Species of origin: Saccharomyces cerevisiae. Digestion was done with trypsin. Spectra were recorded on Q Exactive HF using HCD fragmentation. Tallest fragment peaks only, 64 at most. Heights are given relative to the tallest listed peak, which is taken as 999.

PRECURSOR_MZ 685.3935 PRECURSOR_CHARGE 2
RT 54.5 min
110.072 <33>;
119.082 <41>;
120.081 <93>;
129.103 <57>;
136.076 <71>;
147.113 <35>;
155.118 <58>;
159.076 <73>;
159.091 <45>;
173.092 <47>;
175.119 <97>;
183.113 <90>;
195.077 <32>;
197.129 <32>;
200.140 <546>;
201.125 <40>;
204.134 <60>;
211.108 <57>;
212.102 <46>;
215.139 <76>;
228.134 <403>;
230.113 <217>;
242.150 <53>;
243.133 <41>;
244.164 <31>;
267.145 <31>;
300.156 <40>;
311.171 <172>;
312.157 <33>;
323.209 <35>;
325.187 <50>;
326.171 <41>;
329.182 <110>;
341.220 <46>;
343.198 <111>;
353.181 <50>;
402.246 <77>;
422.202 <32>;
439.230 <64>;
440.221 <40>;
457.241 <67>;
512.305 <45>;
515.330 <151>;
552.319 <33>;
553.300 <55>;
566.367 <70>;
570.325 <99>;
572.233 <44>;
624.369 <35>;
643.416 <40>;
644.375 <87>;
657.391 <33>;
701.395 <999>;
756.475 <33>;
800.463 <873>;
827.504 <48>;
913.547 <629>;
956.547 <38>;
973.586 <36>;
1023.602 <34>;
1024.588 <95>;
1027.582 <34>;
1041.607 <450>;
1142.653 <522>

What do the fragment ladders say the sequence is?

Taking the precursor at m/z 685.3935 with its charge of 2+, we get a neutral mass of 1368.772 Da.

y series, read from the C-terminus, beginning at water plus a proton (19.018):
y1 175.119: +156.101 = R
y ion 402.246: +227.127 = a mass that would fit A + R, or L/I + N, or Q + V
y ion 515.330: +113.084 = L/I
y ion 644.375: +129.045 = E
y ion 701.395: +57.020 = G
y ion 800.463: +99.068 = V
y ion 913.547: +113.084 = L/I
y ion 1041.607: +128.060 = Q
y ion 1142.653: +101.046 = T
Step from the final y ion to the whole peptide (MH+): 227.13 = a mass that would fit A + R, or L/I + N, or Q + V

b fragments, read from the N-terminus, starting with one proton (1.007):
b2 228.134: +227.127 = a mass that would fit A + R, or L/I + N, or Q + V
b3 329.182: +101.048 = T
b4 457.241: +128.059 = Q
b5 570.325: +113.084 = L/I

Reading, N- to C-terminus: <gap 227.127>TQLVGEL<gap 227.127>R (unresolved stretches are given as masses). L is written for L/I.

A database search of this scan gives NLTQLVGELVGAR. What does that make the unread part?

227.127 = NL (calculated 227.127)
227.127 = VGA (calculated 227.127)
Whole peptide: calculated 1368.773 Da, measured 1368.772.

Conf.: confident, 99%
Explained peaks: 701.395 y7; 800.463 y8; 913.547 y9; 200.140 a2; 1142.653 y11; 1041.607 y10; 228.134 b2; 230.113 TQ internal; 311.171 b3-H2O; 515.330 y5; 343.198 LTQ internal; 329.182 b3; 570.325 b5; 175.119 y1; 1024.588 y10-NH3; 644.375 y6; 402.246 y4; 215.139 LT internal; 457.241 b4; 439.230 b4-H2O; 211.108 b2-NH3; 553.300 b5-NH3; 242.150 QL internal; 325.187 LTQ-H2O internal; 341.220 QLV internal; 212.102 TQ-H2O internal; 512.305 y10-H2O++; 243.133 EL internal; 300.156 GEL internal; 1023.602 y10-H2O; 552.319 b5-H2O; 312.157 b3-NH3; 197.129 LT-H2O internal